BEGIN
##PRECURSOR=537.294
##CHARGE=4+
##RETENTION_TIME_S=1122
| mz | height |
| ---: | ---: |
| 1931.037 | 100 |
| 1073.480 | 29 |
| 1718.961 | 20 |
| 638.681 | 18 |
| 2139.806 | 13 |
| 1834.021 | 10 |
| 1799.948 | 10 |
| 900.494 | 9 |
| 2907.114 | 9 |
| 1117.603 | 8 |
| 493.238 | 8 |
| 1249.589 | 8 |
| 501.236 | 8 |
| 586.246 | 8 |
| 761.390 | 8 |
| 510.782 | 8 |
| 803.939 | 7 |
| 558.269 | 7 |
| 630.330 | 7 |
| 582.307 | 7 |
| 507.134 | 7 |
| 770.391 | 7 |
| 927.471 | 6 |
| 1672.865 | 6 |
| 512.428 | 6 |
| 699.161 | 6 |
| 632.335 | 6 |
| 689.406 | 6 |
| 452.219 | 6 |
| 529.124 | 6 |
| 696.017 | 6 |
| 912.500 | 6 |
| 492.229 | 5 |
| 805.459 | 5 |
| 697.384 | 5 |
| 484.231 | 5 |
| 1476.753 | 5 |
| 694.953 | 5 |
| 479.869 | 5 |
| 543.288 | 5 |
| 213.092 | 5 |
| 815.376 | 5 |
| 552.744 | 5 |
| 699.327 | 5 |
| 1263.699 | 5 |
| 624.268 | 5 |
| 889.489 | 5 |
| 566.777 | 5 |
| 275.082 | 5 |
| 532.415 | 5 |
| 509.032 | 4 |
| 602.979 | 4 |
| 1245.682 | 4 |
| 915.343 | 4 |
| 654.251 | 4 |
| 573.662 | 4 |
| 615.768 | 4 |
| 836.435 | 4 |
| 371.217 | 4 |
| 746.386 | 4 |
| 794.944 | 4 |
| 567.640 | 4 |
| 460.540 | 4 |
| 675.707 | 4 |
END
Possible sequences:
#1 SKPDLSAALKDIRAQYEKL (confidence 0.90)
Formula: C95H160N26O30; Matched intensity: 37%; Bonds covered: 6 of 18; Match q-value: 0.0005; Protein match: Neurofilament light polypeptide (Nefl, P19527); Location: 251-269; Organism: Rattus norvegicus; Neutral mass: 2145.147 Da; Stretches of unproven order: S1-K2, L5-A8, K10-D11, I12-L19
Fragment matches: {"y8^2": 510.782, "y10": 1263.699, "y10^2": 632.335, "y15": 1718.961, "y15^3": 573.662, "y16": 1834.021, "y17": 1931.037, "b8": 770.391, "y3-H2O": 371.217, "y7-H2O": 889.489, "y9-H2O": 1117.603, "y10-H2O": 1245.682, "y14-NH3^2": 794.944, "b13-H2O^2": 689.406, "internal PDLSA": 484.231}

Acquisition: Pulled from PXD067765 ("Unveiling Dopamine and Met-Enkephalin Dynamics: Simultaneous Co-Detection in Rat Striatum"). Sample organism: Rattus norvegicus. Sample details: material: striatal slice releasate; extract: C18 microbead capture. No protease was used to prepare these peptides. Instrument | timsTOF Pro 2.